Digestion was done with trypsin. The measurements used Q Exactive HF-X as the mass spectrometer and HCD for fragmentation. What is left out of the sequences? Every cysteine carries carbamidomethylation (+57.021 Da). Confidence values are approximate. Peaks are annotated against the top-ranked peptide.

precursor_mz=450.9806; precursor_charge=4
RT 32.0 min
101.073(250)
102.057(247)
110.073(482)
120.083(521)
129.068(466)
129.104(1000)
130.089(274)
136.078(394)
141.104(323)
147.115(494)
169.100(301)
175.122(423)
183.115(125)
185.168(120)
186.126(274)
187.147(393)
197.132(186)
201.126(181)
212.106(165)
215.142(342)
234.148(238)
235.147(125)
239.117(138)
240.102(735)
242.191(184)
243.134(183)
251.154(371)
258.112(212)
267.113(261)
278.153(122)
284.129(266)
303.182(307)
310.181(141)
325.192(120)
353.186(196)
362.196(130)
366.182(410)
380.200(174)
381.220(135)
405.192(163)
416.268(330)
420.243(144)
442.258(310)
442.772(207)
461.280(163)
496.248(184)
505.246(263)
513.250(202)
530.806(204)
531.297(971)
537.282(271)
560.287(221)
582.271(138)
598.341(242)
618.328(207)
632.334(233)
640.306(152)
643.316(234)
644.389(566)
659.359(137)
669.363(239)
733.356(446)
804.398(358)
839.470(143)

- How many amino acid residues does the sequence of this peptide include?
  Residues: 15.

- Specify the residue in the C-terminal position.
  K (lysine).

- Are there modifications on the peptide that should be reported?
  Affirmative: oxidation on M8.

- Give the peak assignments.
  101.07: imm. Q, 110.07: imm. H, 120.08: imm. F, 129.10: y1-H2O, 130.09: y1-NH3, 147.12: y1, 234.15: y2, 251.15: b2, 366.18: b3, 420.24: y7^2, 461.28: y4, 513.25: b4, 537.28: y9^2, 582.27: b5-H2O, 598.34: y5, 839.47: y7

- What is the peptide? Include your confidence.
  {"LHDFSQSM[Oxidation]LQHVQSK": "99%"}

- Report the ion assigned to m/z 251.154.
  The signal at m/z 251.154 is annotated b2: the first 2 residues (LH), charge 1+.

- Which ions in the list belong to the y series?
  y1, y2, y4, y5, y7 and y9.

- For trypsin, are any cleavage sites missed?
  No missed cleavages.